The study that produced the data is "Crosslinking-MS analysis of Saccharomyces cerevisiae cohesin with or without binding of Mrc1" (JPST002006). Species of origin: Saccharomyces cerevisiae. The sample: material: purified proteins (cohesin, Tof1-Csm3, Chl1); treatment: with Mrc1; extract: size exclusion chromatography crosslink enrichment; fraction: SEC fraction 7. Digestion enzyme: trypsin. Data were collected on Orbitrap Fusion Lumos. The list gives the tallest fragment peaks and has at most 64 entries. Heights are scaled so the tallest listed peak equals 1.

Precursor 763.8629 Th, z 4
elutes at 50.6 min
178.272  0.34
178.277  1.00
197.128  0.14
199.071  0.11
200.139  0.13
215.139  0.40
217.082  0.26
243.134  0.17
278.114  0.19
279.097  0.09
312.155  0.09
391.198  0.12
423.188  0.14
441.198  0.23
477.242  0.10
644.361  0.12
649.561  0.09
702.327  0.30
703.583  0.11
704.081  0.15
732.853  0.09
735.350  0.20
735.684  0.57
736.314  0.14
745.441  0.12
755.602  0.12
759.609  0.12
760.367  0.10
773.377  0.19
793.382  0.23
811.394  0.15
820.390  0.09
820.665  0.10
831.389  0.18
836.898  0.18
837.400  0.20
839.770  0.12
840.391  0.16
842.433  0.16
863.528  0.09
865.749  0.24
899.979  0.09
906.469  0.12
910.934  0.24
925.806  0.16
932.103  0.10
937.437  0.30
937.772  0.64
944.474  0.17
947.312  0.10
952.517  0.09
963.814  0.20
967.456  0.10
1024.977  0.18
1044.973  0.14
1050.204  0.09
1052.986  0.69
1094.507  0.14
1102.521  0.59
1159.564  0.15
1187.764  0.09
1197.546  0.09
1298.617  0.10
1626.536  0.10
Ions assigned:
mz,ion
215.14,a2
243.13,b2
312.16,b3-H2O
391.20,internal YNI
441.20,b4-H2O
477.24,y7++
702.33,y17+++
735.35,y18+++
736.31,b6
759.61,precursor-NH3++++
793.38,y12++
831.39,b7-H2O
836.90,y13++
837.40,y13++ M+1
840.39,y6
937.44,y23+++
937.77,y23+++ M+1
967.46,y15++
1052.99,y17++
1102.52,y18++
1197.55,y9
Best match: EISEYNIVGNNFSPYKEDIFEEC(cam)KK
ID confidence: good, 90%
Next best: none in contention
Calculated monoisotopic mass: 3051.4172 Da; Error: +1.7 ppm; Cleavages seen: 10 of 24; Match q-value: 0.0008; Species: Saccharomyces cerevisiae